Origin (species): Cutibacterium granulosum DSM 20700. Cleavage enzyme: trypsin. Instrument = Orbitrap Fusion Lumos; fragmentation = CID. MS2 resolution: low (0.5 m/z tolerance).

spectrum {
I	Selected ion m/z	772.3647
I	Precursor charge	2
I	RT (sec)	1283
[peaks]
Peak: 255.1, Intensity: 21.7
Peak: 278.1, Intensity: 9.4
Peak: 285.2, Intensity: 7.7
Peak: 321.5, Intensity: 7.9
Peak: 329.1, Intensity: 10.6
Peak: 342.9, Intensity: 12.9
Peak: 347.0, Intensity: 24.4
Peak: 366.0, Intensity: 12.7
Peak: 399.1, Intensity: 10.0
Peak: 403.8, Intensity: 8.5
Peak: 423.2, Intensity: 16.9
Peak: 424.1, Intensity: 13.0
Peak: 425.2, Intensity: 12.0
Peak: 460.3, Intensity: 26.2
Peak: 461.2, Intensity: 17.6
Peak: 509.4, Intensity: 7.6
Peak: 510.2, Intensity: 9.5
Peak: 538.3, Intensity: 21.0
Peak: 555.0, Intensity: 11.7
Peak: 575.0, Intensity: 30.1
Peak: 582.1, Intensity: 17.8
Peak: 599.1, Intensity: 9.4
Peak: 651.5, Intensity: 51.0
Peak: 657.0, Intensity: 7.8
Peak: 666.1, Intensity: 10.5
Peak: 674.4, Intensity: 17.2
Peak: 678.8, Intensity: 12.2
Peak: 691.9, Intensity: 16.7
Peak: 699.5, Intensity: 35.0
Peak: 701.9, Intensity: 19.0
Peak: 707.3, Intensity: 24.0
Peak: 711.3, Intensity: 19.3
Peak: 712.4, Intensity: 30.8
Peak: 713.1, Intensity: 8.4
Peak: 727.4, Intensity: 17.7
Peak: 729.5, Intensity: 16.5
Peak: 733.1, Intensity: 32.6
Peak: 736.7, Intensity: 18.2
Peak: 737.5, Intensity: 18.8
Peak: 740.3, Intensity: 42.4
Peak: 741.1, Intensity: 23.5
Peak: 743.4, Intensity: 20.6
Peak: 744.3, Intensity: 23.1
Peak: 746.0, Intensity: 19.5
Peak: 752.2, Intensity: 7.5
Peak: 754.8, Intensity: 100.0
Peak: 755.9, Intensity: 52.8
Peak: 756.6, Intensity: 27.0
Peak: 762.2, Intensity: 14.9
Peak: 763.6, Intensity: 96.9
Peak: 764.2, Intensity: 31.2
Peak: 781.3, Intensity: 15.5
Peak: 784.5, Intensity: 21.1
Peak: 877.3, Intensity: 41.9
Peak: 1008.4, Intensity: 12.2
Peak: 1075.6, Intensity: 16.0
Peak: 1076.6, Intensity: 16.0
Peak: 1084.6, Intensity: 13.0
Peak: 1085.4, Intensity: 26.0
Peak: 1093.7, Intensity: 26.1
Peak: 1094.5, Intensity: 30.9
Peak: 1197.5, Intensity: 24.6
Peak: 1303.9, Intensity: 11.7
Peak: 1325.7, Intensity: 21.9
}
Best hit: IEAHSENTAMIGDR
Probability: 99%
Modifications: none
Precursor mass error: +3.4 ppm
Share of listed intensity explained: 22%
Bonds covered: 7 of 13
Peaks accounted for: [(329.1, "y3-H2O"), (347.0, "y3"), (423.2, "a4"), (460.3, "y4"), (510.2, "a5"), (538.3, "b5"), (651.5, "y12 2+"), (764.2, "precursor-NH3 2+"), (781.3, "b7"), (877.3, "y8"), (1084.6, "b10"), (1093.7, "y10"), (1197.5, "b11")]